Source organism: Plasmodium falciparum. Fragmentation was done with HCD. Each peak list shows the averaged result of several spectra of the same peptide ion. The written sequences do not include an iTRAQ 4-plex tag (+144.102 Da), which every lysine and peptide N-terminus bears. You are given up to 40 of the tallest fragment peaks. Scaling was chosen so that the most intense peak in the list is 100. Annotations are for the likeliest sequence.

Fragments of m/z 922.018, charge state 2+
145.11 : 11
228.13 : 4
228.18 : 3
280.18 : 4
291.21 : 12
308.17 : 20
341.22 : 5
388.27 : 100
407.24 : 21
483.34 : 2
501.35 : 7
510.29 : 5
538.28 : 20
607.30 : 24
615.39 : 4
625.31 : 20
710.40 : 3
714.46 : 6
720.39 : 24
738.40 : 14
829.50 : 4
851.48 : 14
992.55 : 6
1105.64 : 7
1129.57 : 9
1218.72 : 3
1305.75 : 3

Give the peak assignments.
whole tag at 145.11, internal-NI at 228.13, a1+ at 280.18, y1+ at 291.21, b1+ at 308.17, y2+ at 388.27, b2+ at 407.24, y3-H2O+ at 483.34, y3+ at 501.35, a3+ at 510.29, b3+ at 538.28, b4-H2O+ at 607.30, y4+ at 615.39, b4+ at 625.31, a5+ at 710.40, y5+ at 714.46, b5-H2O+ at 720.39, b5+ at 738.40, y6+ at 829.50, b6+ at 851.48, y7+ at 992.55, y8+ at 1105.64, b8+ at 1129.57, y9+ at 1218.72, y10+ at 1305.75

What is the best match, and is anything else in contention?
- YVMSIIYDVNIPK 99%

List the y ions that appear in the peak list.
y1, y2, y3, y4, y5, y6, y7, y8, y9 and y10.

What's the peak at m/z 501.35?
Peak at m/z 501.35, assigned y3+: the last 3 residues (IPK), charge 1+.

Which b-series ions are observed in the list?
b1, b2, b3, b4, b5, b6 and b8.